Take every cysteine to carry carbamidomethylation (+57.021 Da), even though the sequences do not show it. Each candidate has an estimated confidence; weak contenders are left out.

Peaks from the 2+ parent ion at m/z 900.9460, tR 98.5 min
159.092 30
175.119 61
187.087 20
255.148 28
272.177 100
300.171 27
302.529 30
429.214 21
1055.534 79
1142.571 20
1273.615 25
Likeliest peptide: WIEVMSPEPIDLTDR
Estimated probability: 90%
Next best: none in contention
Mods: none
Molecular formula: C80H125N19O26S
Monoisotopic mass: 1799.8764 Da
Mass error: +0.6 ppm
Explained intensity: 82%
Backbone bonds with an ion: 6 of 14
Precursor neutral mass: 1799.877 Da
Marked peaks:
  159.092 imm W
  175.119 y1
  272.177 a2
  300.171 b2
  429.214 b3
  1055.534 y9
  1142.571 y10
  1273.615 y11

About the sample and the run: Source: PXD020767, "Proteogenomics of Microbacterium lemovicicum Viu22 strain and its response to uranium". Sample species: Microbacterium sp. LEw-1055. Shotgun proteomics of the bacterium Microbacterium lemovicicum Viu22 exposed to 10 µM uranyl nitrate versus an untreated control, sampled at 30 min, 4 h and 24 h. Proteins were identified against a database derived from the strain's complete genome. Sample details: strain: Viu22. The protein sample was treated with trypsin for digestion. Instrument | Q Exactive HF.